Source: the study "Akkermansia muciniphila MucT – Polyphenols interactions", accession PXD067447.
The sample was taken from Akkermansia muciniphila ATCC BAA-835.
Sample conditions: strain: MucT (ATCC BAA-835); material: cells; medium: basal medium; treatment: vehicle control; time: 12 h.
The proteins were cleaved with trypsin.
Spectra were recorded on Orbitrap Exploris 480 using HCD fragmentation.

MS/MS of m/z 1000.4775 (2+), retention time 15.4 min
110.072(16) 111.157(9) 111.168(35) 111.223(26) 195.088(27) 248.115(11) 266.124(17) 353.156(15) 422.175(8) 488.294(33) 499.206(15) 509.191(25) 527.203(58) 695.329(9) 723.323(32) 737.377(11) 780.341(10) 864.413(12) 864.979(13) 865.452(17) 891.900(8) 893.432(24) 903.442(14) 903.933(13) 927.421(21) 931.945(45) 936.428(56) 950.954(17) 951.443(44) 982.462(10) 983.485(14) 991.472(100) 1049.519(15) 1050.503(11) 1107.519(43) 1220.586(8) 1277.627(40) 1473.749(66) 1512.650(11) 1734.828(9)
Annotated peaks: imm(H) at 110.07 | b2 at 195.09 | b3-H2O at 248.12 | b3 at 266.12 | b4 at 353.16 | y4 at 488.29 | a5 at 499.21 | b5-H2O at 509.19 | b5 at 527.20 | a7 at 695.33 | b7 at 723.32 | y15++ at 737.38 | b8 at 780.34 | b18++ at 891.90 | b9 at 893.43 | y18++ at 903.44 | b19++ at 927.42 | y19++ at 931.95 | precursor-H2O++ at 991.47 | b11 at 1049.52 | y10 at 1050.50 | y11 at 1107.52 | y13 at 1277.63 | y15 at 1473.75 | b16 at 1512.65 | y17 at 1734.83
Plausible peptides:
1. HGASC(pam)PVGLGVSCSADRNAK (90%)
Molecular formula: C80H134N28O28S2
Theoretical neutral mass: 1998.9364 Da
Matched intensity: 71%
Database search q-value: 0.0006
Taxon: Akkermansia muciniphila
Residues the ladder does not order: P6-V7, S12-D16, R17-N18